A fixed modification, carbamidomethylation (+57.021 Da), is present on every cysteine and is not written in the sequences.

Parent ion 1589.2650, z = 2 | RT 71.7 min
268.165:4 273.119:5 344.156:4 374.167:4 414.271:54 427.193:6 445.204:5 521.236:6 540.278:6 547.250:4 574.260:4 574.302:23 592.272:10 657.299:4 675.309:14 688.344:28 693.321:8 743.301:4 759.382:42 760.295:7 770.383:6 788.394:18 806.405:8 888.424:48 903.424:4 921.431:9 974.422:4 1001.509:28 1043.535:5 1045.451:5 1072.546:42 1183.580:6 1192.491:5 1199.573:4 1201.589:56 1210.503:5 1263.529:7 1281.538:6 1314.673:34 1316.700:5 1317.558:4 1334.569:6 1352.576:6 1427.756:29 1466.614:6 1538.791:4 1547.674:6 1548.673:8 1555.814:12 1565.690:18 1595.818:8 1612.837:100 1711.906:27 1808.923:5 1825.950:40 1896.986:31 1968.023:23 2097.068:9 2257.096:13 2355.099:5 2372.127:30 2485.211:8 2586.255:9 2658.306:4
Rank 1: FTSGQATIDCEAANVGQLIEALEANCPGIK (firm)
Precursor error: +1.1 ppm | Bond coverage: 22 of 29 | Stretches of unproven order: F1-Q5, P27-K30
Explained peaks: 268.165 is internal-PGI | 273.119 is internal-SGQ | 344.156 is internal-SGQA | 374.167 is internal-TSGQ | 414.271 is y4+ | 521.236 is b5+ | 574.260 is b6-H2O+ | 574.302 is y5+ | 592.272 is b6+ | 675.309 is b7-H2O+ | 688.344 is y6+ | 693.321 is b7+ | 759.382 is y7+ | 788.394 is b8-H2O+ | 806.405 is b8+ | 888.424 is y8+ | 903.424 is b9-H2O+ | 921.431 is b9+ | 1001.509 is y9+ | 1072.546 is y10+ | 1183.580 is y11-H2O+ | 1192.491 is b11-H2O+ | 1201.589 is y11+ | 1210.503 is b11+ | 1263.529 is b12-H2O+ | 1281.538 is b12+ | 1314.673 is y12+ | 1334.569 is b13-H2O+ | 1352.576 is b13+ | 1427.756 is y13+ | 1466.614 is b14+ | 1538.791 is y14-NH3+ | 1547.674 is b15-H2O+ | 1548.673 is b15-NH3+ | 1555.814 is y14+ | 1565.690 is b15+ | 1595.818 is y15-NH3+ | 1612.837 is y15+ | 1711.906 is y16+ | 1808.923 is y17-NH3+ | 1825.950 is y17+ | 1896.986 is y18+ | 1968.023 is y19+ | 2097.068 is y20+ | 2257.096 is y21+ | 2355.099 is y22-NH3+ | 2372.127 is y22+ | 2485.211 is y23+ | 2586.255 is y24+

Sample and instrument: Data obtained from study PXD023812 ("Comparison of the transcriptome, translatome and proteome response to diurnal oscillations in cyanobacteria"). organism=Synechocystis sp. PCC 6803 substr. GT-I. Sample conditions: strain: PCC 6803 substrain GT-I; material: cells; medium: BG-11; setting: turbidostat photobioreactor, artificial day-night light regime, 7% CO2. enzyme=trypsin. The fragmentation method was HCD, and the measurements were made on Q Exactive HF.